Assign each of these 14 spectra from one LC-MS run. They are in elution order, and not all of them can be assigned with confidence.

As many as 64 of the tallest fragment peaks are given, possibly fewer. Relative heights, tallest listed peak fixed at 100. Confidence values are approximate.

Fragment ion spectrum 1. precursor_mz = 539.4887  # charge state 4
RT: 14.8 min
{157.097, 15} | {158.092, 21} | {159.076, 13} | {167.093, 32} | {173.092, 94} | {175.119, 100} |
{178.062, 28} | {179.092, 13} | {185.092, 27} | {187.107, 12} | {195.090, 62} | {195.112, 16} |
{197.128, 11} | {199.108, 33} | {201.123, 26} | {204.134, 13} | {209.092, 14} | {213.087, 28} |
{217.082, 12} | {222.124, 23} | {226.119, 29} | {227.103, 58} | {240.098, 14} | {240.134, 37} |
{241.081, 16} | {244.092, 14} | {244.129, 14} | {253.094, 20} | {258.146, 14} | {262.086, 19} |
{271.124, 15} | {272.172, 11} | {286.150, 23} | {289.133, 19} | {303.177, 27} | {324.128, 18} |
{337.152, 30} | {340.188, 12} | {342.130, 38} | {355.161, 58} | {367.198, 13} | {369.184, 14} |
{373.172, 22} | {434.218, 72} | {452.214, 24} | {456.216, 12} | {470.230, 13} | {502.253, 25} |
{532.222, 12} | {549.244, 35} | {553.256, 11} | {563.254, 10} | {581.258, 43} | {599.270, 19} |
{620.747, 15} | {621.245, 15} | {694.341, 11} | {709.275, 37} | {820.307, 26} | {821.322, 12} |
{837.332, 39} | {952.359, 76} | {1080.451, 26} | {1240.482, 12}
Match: EKDPELTTC[Carbamidomethyl]KDQC[Carbamidomethyl]DMQR at M+1 0.99
Explained intensity: 60%
Order taken from the database: E1-K2, L6-T8
Fragment annotation: 158.092 y1-NH3; 175.119 y1; 185.092 internal DP-CO; 213.087 internal DP; 227.103 b4-NH3^2; 240.134 b2-H2O; 244.092 internal DQ; 244.129 internal KD; 258.146 b2; 262.086 internal TC[Carbamidomethyl]; 286.150 y2-NH3; 289.133 internal C[Carbamidomethyl]K; 303.177 y2; 340.188 internal PEL; 342.130 internal DPE; 355.161 b3-H2O; 373.172 b3; 434.218 y3; 452.214 b4-H2O; 470.230 b4; 532.222 y4-NH3; 549.244 y4; 581.258 b5-H2O; 599.270 b5; 620.747 y9^2; 621.245 y9^2 13C; 694.341 b6-H2O; 709.275 y5; 820.307 y6-NH3; 837.332 y6; 952.359 y7; 1080.451 y8; 1240.482 y9

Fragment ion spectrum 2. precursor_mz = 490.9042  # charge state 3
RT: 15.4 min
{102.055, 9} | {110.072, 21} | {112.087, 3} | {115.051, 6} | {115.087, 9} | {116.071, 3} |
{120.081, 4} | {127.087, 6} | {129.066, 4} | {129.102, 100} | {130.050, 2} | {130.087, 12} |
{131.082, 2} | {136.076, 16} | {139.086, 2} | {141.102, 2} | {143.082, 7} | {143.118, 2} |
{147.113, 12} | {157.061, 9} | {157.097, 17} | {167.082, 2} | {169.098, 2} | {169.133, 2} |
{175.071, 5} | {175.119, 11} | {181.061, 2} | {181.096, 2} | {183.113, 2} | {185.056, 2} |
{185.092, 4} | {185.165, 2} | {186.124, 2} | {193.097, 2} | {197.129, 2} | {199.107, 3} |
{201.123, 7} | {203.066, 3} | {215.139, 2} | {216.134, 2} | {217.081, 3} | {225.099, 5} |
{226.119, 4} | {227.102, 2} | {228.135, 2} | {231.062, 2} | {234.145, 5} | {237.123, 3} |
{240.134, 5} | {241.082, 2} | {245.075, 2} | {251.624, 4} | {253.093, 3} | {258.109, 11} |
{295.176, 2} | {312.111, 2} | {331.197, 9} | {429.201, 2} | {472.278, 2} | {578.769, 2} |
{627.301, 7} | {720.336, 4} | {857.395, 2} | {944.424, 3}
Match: GVAADISHC[Propionamide]NTPSK 0.70
Fragment annotation: 110.072 immonium H; 115.087 internal AA-CO; 129.102 a2; 130.087 y1-NH3; 139.086 b2-H2O; 143.082 internal AA; 147.113 y1; 157.097 b2; 167.082 internal PS-H2O; 181.096 internal TP-H2O; 183.113 internal IS-H2O; 185.092 internal PS; 199.107 internal TP; 201.123 internal IS; 216.134 y2-H2O; 225.099 internal SH; 228.135 b3; 234.145 y2; 258.109 internal AAD; 312.111 internal HC[Propionamide]; 331.197 y3; 429.201 y7^2; 720.336 y6; 857.395 y7; 944.424 y8

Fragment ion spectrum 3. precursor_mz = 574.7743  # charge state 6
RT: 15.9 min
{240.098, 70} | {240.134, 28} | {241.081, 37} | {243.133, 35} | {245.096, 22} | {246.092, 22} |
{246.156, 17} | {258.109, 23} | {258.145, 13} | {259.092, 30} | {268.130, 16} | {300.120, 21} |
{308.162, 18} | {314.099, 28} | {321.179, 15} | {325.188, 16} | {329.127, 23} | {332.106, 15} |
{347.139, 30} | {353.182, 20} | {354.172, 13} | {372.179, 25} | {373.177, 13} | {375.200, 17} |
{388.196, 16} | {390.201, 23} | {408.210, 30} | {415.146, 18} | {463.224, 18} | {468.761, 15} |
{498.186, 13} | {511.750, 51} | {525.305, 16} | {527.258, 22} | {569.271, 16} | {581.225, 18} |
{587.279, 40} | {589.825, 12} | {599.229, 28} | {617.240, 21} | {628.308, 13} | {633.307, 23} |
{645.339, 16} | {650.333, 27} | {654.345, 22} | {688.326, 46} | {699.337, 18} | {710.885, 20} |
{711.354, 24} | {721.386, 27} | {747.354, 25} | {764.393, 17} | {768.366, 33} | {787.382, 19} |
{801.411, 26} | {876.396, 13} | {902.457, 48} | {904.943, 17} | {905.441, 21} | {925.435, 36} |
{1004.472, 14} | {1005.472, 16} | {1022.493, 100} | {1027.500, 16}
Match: DSETTTPVPAAGGTNPHPTAAATHHPPEATHNEK at M+2 0.60
Fragment annotation: 240.134 internal PAA; 258.145 y2-H2O; 314.099 b3-H2O; 332.106 b3; 372.179 internal HHP; 373.177 y3-NH3; 390.201 y3; 415.146 b4-H2O; 463.224 y8^2; 511.750 y9^2; 527.258 y4; 617.240 b6-H2O; 628.308 y5; 699.337 y6; 904.943 y17^2; 905.441 y17^2 13C; 925.435 y8; 1004.472 y9-H2O; 1005.472 y9-NH3; 1022.493 y9

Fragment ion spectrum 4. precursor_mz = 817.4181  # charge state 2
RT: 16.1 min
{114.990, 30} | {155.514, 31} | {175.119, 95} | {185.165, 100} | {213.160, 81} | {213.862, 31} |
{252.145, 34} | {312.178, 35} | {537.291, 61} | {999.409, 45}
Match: VLLEQQEQEPQHR 0.90
Explained intensity: 69%
Order taken from the database: V1-L2, L3-E9, P10-Q11
Fragment annotation: 175.119 y1; 185.165 a2; 213.160 b2; 312.178 y2; 537.291 y4

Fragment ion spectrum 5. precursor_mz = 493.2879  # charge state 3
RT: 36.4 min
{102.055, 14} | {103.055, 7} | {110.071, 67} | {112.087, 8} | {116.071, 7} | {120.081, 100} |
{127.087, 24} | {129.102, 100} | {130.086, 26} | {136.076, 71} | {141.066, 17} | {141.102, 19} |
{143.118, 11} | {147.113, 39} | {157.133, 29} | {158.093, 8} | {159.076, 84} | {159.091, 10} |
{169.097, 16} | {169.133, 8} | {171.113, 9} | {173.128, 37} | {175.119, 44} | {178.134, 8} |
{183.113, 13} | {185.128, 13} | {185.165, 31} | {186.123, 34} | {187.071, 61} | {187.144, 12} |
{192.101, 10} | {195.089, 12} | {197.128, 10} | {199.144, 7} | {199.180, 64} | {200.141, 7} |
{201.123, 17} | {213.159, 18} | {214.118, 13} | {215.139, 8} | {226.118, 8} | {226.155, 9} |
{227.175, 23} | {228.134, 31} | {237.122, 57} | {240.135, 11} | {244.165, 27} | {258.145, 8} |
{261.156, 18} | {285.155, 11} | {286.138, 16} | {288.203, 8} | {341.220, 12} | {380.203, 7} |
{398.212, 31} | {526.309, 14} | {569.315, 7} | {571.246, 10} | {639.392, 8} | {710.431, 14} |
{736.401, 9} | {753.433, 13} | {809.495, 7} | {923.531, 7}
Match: not identified

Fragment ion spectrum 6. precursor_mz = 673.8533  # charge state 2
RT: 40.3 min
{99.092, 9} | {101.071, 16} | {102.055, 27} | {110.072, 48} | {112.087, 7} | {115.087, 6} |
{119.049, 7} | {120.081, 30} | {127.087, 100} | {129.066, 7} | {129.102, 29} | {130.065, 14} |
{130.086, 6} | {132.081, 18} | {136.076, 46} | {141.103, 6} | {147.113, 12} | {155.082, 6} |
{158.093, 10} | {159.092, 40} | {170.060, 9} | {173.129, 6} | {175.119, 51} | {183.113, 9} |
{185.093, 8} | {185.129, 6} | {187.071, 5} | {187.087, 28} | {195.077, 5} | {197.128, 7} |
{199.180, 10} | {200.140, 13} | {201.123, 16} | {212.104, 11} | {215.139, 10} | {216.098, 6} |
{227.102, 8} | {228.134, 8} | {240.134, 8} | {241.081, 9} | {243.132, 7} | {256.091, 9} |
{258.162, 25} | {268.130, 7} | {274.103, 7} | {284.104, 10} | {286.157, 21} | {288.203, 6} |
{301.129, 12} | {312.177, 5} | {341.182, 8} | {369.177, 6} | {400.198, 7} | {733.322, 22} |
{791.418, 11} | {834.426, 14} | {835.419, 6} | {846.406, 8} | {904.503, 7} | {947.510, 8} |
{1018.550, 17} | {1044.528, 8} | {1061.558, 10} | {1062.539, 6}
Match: VWNLTNC[Carbamidomethyl]K[Carbamyl]LR 0.85
Explained intensity: 23%
Order taken from the database: V1-W2, T5-K8
Fragment annotation: 112.087 immonium R-NH3; 158.093 y1-NH3; 159.092 immonium W; 175.119 y1; 258.162 a2; 286.157 b2; 288.203 y2; 400.198 b3; 834.426 y6; 947.510 y7; 1044.528 y8-NH3; 1061.558 y8

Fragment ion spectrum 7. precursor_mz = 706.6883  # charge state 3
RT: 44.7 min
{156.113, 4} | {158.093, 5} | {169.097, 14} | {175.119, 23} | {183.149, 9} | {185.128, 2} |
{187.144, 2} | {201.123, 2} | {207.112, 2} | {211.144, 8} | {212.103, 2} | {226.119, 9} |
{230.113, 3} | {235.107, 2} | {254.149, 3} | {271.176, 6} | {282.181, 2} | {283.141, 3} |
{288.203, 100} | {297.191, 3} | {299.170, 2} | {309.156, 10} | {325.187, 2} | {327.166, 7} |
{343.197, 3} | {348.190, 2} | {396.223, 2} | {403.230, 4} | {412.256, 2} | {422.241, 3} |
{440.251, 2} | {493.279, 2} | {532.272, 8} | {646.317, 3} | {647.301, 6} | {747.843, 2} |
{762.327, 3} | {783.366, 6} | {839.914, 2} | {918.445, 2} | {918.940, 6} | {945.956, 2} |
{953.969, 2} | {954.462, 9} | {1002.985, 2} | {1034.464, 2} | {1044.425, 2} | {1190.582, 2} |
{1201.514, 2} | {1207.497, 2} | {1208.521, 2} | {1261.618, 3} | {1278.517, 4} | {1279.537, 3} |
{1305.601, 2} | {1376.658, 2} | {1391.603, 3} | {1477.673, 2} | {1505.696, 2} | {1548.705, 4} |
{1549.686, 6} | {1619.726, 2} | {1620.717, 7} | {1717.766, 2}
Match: LPAGTIAYLANRDDN[Deamidated]EDLR 0.95
Explained intensity: 75%
Order taken from the database: G4-T5, Y8-D13
Fragment annotation: 158.093 y1-NH3; 169.097 internal PA; 175.119 y1; 183.149 a2; 185.128 internal IA; 207.112 internal AY-CO; 211.144 b2; 212.103 internal AGT-H2O; 226.119 internal PAG; 230.113 internal AGT; 235.107 internal AY; 271.176 y2-NH3; 282.181 b3; 288.203 y2; 299.170 internal LAN; 327.166 internal PAGT; 343.197 internal AGTI; 348.190 internal IAY; 403.230 y3; 412.256 a5; 422.241 b5-H2O; 440.251 b5; 532.272 y4; 647.301 y5; 747.843 y12^2; 762.327 y6; 783.366 y13^2; 918.940 y16^2; 954.462 y17^2; 1002.985 y18^2; 1201.514 y10-NH3; 1548.705 y13-NH3

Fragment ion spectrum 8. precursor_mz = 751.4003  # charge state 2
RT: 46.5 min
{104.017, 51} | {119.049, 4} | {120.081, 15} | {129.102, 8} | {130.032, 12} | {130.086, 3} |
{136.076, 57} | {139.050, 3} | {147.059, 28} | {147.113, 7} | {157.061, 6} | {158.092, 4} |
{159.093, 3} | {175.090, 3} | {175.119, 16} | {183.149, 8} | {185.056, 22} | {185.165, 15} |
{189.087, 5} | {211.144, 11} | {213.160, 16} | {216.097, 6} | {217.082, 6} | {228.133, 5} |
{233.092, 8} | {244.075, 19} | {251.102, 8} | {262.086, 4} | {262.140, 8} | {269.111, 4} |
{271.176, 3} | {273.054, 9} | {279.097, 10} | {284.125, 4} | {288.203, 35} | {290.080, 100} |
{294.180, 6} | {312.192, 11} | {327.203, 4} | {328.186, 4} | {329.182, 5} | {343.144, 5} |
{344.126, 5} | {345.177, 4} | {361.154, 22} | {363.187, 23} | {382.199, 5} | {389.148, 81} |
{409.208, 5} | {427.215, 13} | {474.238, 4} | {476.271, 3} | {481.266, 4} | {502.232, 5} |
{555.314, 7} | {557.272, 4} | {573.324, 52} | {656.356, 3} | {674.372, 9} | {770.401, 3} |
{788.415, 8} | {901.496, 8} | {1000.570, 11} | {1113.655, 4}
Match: unassigned

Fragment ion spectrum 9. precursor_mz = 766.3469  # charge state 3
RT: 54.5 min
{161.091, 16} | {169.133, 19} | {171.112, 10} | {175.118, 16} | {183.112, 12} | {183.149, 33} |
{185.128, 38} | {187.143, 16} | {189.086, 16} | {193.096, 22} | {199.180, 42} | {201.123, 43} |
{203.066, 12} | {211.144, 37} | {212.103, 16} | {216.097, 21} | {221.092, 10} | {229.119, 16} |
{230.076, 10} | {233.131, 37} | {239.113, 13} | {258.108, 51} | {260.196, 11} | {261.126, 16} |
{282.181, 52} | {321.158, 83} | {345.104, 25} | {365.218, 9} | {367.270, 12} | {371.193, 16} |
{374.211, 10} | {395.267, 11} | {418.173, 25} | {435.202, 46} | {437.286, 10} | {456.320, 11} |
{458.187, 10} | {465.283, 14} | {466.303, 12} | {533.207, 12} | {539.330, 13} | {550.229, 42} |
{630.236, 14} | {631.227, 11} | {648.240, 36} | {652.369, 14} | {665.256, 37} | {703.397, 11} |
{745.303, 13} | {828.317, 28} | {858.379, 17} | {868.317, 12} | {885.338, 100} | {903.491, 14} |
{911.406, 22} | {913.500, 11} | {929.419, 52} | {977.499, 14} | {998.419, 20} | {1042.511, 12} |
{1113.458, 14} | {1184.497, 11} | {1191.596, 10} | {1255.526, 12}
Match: TSDSQEPLAIAADIGYDDNC[Propionamide]K 0.75
Fragment annotation: 161.091 a2; 171.112 internal IG; 183.149 internal PL-CO; 185.128 internal LA; 189.086 b2; 193.096 internal GY-CO; 201.123 internal DI-CO; 203.066 internal SD; 211.144 internal PL; 216.097 internal SQ; 221.092 internal GY; 229.119 internal DI; 230.076 internal DN; 258.108 internal QE; 282.181 internal PLA; 321.158 y2; 345.104 internal DDN; 371.193 internal IAAD; 395.267 internal PLAI; 418.173 y3-NH3; 435.202 y3; 466.303 internal PLAIA; 533.207 y4-NH3; 550.229 y4; 630.236 b6-H2O; 631.227 b6-NH3; 648.240 b6; 665.256 y5; 745.303 b7; 828.317 y6; 858.379 b8; 868.317 y7-NH3; 885.338 y7; 911.406 b9-H2O; 929.419 b9; 998.419 y8; 1042.511 b10; 1113.458 y9; 1184.497 y10; 1255.526 y11

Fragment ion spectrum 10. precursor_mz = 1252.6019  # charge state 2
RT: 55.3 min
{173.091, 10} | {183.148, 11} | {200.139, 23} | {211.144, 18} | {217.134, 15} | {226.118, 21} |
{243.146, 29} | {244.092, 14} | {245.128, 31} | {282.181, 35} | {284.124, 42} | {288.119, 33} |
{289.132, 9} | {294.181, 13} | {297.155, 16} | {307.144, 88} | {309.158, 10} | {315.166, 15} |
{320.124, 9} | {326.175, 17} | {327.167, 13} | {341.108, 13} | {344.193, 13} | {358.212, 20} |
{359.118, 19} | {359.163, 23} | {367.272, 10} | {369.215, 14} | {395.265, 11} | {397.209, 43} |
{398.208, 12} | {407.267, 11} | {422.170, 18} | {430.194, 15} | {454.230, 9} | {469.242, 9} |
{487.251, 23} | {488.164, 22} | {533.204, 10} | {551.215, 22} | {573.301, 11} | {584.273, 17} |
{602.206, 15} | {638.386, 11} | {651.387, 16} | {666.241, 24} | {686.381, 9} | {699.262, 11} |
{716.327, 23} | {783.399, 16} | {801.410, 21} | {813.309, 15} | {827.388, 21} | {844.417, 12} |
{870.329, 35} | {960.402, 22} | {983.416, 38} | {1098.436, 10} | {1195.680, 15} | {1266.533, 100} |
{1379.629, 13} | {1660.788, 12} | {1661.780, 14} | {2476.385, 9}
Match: AKTADAK[Carbamyl]DPLAIPADLGFDEDC[Carbamidomethyl]K 0.60; else AK[Carbamyl]TADAKDPLAIPADLGFDEDC[Carbamidomethyl]K 0.25
Same sequence; the site is what is uncertain.
Fragment annotation under the best match: 200.139 b2; 282.181 internal PLA; 284.124 internal PAD; 288.119 internal TAD; 289.132 y2-H2O; 307.144 y2; 320.124 internal GFD; 395.265 internal PLAI; 397.209 internal DPLA; 422.170 y3; 454.230 internal PADLG; 469.242 b5-H2O; 487.251 b5; 533.204 y4-H2O; 551.215 y4; 666.241 y5; 813.309 y6; 827.388 b8-NH3; 844.417 b8; 870.329 y7; 983.416 y8; 1098.436 y9; 1266.533 y11; 1379.629 y12; 1660.788 y15; 1661.780 y15 13C

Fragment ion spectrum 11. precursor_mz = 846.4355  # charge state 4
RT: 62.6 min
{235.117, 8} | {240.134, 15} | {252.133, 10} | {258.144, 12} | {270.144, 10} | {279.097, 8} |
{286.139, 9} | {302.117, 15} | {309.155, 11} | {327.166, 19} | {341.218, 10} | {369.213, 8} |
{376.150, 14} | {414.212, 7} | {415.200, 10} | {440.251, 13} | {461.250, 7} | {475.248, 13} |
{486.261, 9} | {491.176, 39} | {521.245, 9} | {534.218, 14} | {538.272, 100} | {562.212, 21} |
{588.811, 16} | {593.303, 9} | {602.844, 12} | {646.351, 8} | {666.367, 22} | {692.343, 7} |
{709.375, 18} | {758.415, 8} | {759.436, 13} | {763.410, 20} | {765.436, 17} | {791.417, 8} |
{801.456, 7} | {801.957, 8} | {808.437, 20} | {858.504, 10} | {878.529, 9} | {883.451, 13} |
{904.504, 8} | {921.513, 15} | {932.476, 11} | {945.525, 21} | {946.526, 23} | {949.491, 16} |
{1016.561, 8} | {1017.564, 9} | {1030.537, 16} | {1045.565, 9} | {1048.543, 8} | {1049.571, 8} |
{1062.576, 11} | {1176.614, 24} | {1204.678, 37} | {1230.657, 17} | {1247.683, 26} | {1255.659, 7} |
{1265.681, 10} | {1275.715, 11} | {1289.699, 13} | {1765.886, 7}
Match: no confident match

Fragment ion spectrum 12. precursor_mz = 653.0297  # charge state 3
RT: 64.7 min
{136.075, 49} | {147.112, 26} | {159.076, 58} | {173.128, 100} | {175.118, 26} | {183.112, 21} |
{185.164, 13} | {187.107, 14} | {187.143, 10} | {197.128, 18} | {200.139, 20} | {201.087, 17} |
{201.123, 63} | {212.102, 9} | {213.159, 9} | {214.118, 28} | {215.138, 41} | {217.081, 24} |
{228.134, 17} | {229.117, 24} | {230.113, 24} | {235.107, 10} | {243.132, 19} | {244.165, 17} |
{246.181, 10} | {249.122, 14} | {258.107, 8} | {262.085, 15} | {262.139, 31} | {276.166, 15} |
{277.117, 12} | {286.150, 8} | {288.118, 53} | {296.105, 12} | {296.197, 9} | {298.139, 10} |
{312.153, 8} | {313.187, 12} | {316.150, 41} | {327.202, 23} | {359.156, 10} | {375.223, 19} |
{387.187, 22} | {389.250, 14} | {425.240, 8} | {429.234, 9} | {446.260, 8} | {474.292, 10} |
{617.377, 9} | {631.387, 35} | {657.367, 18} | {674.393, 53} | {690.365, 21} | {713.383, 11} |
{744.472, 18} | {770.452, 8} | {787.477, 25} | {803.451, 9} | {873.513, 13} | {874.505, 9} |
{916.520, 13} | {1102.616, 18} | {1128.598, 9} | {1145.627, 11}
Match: SAEVVNLVTQELGGK[Carbamyl]ITR 0.75; else SAEVVNIVTQELGGK[Carbamyl]ITR 0.15
These differ only by I and L, which have the same mass.
Fragment annotation under the best match: 159.076 b2; 175.118 y1; 228.134 internal LGG; 276.166 y2; 286.150 internal GGK[Carbamyl]; 288.118 b3; 313.187 internal VVN; 327.202 internal VNL; 359.156 internal TQE; 387.187 b4; 389.250 y3; 617.377 y5; 657.367 y6-NH3; 674.393 y6; 713.383 b7; 770.452 y7-NH3; 787.477 y7; 916.520 y8; 1128.598 y10-NH3; 1145.627 y10

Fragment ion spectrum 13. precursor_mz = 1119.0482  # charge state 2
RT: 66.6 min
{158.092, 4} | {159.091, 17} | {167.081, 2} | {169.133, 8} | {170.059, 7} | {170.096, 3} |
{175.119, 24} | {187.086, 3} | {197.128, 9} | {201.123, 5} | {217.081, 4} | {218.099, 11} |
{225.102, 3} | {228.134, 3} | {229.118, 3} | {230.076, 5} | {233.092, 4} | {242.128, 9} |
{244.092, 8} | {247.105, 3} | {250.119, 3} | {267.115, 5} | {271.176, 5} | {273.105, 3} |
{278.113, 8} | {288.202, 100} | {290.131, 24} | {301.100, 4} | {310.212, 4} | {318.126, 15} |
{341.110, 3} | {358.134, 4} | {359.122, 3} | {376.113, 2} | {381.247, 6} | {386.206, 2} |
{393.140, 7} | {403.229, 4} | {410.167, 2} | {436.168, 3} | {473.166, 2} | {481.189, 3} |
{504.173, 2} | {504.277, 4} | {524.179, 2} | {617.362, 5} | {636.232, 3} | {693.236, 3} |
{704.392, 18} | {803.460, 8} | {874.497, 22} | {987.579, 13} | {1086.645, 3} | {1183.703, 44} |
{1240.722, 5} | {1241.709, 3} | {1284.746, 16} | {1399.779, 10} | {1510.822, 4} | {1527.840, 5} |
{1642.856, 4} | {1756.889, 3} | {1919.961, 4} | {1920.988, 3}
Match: WMYNDQDTPVIAVSLTDIR 0.99
Explained intensity: 82%
Order taken from the database: W1-M2
Fragment annotation: 158.092 y1-NH3; 159.091 immonium W; 169.133 internal PV-CO; 175.119 y1; 197.128 internal PV; 201.123 internal SL; 217.081 internal DT; 229.118 internal DI; 230.076 internal ND; 244.092 internal DQ; 250.119 internal YN-CO; 271.176 y2-NH3; 278.113 internal YN; 288.202 y2; 290.131 a2; 310.212 internal PVI; 318.126 b2; 358.134 internal NDQ; 381.247 internal PVIA; 386.206 y3-NH3; 393.140 internal YND; 403.229 y3; 481.189 b3; 504.277 y4; 524.179 internal MYND; 617.362 y5; 693.236 b5-NH3; 704.392 y6; 803.460 y7; 874.497 y8; 987.579 y9; 1086.645 y10; 1183.703 y11; 1284.746 y12; 1399.779 y13; 1527.840 y14; 1642.856 y15; 1756.889 y16; 1919.961 y17

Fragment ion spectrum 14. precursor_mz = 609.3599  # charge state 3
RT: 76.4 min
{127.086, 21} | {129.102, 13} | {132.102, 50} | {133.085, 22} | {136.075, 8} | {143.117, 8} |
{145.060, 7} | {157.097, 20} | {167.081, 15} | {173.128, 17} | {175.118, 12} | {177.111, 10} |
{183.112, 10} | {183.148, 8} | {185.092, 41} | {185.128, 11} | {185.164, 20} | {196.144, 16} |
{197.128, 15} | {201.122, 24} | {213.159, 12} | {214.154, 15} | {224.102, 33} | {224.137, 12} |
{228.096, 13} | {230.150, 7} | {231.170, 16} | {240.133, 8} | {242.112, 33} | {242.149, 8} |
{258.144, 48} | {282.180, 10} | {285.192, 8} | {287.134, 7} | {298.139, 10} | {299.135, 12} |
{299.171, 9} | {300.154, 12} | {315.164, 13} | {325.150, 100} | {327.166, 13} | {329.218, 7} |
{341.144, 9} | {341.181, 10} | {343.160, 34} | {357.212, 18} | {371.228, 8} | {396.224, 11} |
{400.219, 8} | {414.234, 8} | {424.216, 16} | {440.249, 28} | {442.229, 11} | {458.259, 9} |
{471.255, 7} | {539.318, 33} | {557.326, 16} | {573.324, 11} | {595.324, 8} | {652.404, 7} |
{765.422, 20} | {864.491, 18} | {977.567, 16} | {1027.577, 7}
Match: not identified

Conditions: Digestion was done with trypsin. Acquired with HCD fragmentation.